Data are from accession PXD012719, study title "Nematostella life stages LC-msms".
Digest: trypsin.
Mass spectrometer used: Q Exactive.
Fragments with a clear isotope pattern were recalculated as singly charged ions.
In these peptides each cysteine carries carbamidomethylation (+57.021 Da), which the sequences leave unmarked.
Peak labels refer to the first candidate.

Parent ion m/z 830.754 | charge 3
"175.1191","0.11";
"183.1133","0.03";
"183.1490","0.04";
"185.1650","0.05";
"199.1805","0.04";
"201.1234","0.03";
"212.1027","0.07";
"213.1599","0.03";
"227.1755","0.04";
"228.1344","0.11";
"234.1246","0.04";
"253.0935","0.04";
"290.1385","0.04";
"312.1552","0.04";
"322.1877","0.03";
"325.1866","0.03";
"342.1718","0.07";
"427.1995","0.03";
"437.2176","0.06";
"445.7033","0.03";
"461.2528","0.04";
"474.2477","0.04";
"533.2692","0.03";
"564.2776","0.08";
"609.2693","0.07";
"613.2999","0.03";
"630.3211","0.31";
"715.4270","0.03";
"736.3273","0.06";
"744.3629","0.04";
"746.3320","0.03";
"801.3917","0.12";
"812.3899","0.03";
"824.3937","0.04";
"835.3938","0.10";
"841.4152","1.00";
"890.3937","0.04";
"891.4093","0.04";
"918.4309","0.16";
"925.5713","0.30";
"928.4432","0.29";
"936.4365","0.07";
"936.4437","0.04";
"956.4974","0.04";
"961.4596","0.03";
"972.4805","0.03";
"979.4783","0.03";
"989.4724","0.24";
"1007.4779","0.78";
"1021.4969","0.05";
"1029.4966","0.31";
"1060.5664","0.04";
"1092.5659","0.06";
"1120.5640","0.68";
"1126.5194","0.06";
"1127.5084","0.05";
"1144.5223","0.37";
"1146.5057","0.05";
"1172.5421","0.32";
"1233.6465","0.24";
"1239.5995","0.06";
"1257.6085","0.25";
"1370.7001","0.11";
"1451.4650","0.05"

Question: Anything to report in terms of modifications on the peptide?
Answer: Nope.

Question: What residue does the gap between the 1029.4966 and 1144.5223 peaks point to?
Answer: The separation is 115.0257, consistent with aspartate (D) at residue mass 115.0269.

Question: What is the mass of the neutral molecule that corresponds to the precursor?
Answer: Applying (m/z − 1.00728) × 3 yields 2489.240 Da.

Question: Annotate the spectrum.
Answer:
  175.1191 y_1
  533.2692 y_5
  630.3211 y_6
  744.3629 y_7
  841.4152 y_8
  928.4432 y_9
  1029.4966 y_10
  1144.5223 y_11
  1257.6085 y_12
  1370.7001 y_13
  322.1877 b_3
  437.2176 b_4
  736.3273 b_7
  835.3938 b_8
  936.4437 b_9
  1007.4779 b_10
  1120.5640 b_11
  1233.6465 b_12
  613.2999 y_6-NH3
  824.3937 y_8-NH3
  1126.5194 y_11-H2O
  1239.5995 y_12-H2O
  918.4309 b_9-H2O
  989.4724 b_10-H2O
  979.4783 a_10
  1092.5659 a_11
  183.1133 internal VT-H2O
  199.1805 internal II-CO
  201.1234 internal VT
  212.1027 internal PN
  227.1755 internal II
  253.0935 internal HD

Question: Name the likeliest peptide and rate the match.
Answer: IAHDPSDVTAIILDTSPNPGSVDR
Reliability: very strong

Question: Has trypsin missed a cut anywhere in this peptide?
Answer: It has none.

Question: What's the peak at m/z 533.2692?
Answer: m/z: 533.2692 | Ion: y_5 | Description: the last 5 residues (GSVDR), charge 1+